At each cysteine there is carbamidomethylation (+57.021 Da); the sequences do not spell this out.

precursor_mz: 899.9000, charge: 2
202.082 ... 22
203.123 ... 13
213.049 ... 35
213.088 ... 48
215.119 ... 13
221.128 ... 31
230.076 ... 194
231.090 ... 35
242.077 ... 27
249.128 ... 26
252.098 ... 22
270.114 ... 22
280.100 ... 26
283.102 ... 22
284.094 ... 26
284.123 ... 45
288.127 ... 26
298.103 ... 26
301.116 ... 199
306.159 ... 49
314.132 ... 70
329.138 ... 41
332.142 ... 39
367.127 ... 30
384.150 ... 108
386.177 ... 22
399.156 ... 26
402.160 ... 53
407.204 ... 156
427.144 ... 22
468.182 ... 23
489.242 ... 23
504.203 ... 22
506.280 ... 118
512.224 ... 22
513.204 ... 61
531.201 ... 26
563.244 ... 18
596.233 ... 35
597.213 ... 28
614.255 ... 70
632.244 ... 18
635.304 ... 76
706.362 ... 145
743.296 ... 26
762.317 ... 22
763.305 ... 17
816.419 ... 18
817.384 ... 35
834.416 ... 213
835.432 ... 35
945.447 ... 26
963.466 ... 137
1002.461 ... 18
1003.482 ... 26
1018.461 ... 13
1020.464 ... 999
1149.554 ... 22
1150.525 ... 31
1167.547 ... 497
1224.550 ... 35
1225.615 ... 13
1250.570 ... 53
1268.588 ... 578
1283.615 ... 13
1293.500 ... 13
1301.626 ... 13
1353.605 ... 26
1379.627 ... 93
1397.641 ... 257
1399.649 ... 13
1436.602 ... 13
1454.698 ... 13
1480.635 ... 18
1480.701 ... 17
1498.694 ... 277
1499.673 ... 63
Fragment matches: {"y9": 1020.464, "y11": 1268.588, "y10": 1167.547, "y13": 1498.694, "y12": 1397.641, "y7": 834.416, "b3": 301.116, "b2": 230.076, "y3": 407.204, "y6": 706.362, "y8": 963.466, "y4": 506.280, "b4-H2O": 384.150, "y12-H2O": 1379.627, "int. TET-H2O": 314.132, "b5-H2O": 513.204, "b4": 402.160, "y11-H2O": 1250.570, "y2": 306.159, "int. TET": 332.142, "b2-NH3": 213.049, "y7-NH3": 817.384, "y10-NH3": 1150.525, "y8-H2O": 945.447, "b5": 531.201, "y4-NH3": 489.242, "y10-H2O": 1149.554, "a2": 202.082, "b3-H2O": 283.102, "y9-H2O": 1002.461, "b6": 632.244, "y7-H2O": 816.419, "y13-H2O": 1480.701, "b12": 1293.500}
Ranked matches:
1) NDATETFGEQAEVTMR | 0.99
Theoretical neutral mass: 1797.7839 Da; Mass error: +0.8 ppm; Share of listed intensity explained: 80%; Backbone bonds with an ion: 12 of 15; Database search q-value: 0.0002; Measured neutral mass: 1797.785 Da

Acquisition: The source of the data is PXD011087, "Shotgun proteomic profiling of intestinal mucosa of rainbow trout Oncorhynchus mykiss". The sample under study is from Oncorhynchus mykiss. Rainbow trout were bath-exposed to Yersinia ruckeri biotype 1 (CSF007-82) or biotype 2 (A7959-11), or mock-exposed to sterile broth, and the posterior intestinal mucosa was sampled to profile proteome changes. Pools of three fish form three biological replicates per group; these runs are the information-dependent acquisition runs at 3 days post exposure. Recorded for this sample: material: posterior intestinal mucosa; treatment: Yersinia ruckeri biotype 2 (A7959-11) bath exposure; time: 3 days post exposure; extract: FASP tryptic digest. Proteins were cut into peptides with trypsin. Note that the instrument was TripleTOF 5600.